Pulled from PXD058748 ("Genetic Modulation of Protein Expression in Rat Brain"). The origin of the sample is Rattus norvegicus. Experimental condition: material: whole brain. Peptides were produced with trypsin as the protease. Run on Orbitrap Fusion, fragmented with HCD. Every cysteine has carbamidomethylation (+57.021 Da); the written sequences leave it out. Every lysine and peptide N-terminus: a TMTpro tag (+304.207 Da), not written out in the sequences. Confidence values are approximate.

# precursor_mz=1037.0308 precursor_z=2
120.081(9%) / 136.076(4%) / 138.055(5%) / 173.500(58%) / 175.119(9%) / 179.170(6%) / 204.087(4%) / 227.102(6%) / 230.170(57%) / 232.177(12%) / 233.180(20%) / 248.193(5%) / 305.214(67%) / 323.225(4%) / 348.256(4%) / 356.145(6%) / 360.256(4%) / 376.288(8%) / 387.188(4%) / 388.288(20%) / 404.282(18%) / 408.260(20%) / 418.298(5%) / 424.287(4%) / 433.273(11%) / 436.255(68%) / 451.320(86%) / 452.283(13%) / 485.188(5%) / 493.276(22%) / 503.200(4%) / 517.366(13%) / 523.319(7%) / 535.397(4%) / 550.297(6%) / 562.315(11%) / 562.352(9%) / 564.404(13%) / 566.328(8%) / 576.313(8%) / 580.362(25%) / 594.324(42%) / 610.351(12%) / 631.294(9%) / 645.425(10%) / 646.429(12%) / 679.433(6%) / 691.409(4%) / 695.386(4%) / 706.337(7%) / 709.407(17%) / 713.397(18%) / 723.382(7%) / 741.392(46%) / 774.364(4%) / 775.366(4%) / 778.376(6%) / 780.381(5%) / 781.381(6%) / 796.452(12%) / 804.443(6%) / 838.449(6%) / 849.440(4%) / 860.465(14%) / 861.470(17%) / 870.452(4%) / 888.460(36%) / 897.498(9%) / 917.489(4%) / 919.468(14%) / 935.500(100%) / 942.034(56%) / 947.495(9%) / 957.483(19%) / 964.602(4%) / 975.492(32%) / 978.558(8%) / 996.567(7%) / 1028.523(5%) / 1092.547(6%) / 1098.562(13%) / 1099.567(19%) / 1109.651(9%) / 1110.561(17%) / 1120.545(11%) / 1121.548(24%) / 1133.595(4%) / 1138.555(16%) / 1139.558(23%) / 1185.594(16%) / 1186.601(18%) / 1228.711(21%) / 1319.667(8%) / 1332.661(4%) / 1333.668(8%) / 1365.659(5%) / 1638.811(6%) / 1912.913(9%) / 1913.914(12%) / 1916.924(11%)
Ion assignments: {"451.320": "y1 +K", "580.362": "y2 +E", "709.407": "y3 +E", "838.449": "y4 +E", "935.500": "y5 +P", "1098.562": "y6 +Y", "1185.594": "y7 +S", "1332.661": "y8 +F", "436.255": "b1 +M", "493.276": "b2 +G", "594.324": "b3 +T", "741.392": "b4 +F", "888.460": "b5 +F", "975.492": "b6 +S", "1138.555": "b7 +Y", "562.352": "y2-H2O", "917.489": "y5-H2O", "576.313": "b3-H2O", "723.382": "b4-H2O", "870.452": "b5-H2O", "957.483": "b6-H2O", "1120.545": "b7-H2O", "408.260": "a1", "566.328": "a3", "713.397": "a4", "860.465": "a5", "947.495": "a6", "1110.561": "a7", "1028.523": "prec-NH3²⁺", "227.102": "internal-PE", "356.145": "internal-PEE", "485.188": "internal-PEEE", "120.081": "imm(F)", "136.076": "imm(Y)", "305.214": "intact tag", "1186.601": "y7+i"}
Suggested sequence: MGTFFSYPEEEK (high)
Elemental formula: C83[13C]14H143N15[15N]4O28S
Precursor mass error: +2.3 ppm
Bonds covered: 11 of 11
Source protein: SAM and SH3 domain containing 1 (Sash1, A0A8I6GLI1)
Taxon: Rattus norvegicus
Neutral mass: 2072.047 Da
Residues whose order the peaks leave open: none